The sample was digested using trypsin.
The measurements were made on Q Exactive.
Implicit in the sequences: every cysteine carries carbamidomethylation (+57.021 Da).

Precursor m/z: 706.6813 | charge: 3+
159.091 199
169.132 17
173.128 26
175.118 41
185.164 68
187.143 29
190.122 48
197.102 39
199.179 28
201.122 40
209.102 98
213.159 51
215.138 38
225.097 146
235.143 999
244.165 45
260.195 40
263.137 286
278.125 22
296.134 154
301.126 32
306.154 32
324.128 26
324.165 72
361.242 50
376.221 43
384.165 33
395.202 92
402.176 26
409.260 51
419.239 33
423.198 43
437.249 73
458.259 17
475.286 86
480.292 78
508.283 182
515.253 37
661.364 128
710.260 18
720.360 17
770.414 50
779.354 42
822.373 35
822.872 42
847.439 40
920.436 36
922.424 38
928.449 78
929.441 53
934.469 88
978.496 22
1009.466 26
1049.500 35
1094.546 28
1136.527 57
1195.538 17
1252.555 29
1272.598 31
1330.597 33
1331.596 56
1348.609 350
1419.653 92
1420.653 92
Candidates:
- YVLVSHAPDSDSWWNTIK, probability 99%
PTMs: none
Molecular formula: C98H140N24O29
Calculated monoisotopic mass: 2117.0218 Da
Error: +0.1 ppm
Bonds covered: 13 of 17
Neutral mass: 2117.022 Da
Fragment ions: 159.091 [immonium W] | 185.164 [int VL-CO] | 187.143 [int TI-CO] | 197.102 [int SH-CO] | 209.102 [int HA] | 213.159 [int VL] | 215.138 [int TI] | 225.097 [int SH] | 235.143 [a2] | 260.195 [y2] | 263.137 [b2] | 278.125 [int SHA-H2O] | 296.134 [int SHA] | 301.126 [int WN] | 306.154 [int HAP] | 324.165 [int VSH] | 361.242 [y3] | 376.221 [b3] | 384.165 [int WNT-H2O] | 395.202 [int VSHA] | 402.176 [int WNT] | 437.249 [int LVSH] | 458.259 [y4-NH3] | 475.286 [b4] | 661.364 [y5] | 770.414 [b7] | 822.373 [b14++] | 822.872 [b14++ 13C] | 847.439 [y6] | 928.449 [y16++] | 934.469 [y7] | 1049.500 [y8] | 1136.527 [y9] | 1330.597 [y11-H2O] | 1348.609 [y11] | 1419.653 [y12] | 1420.653 [y12 13C]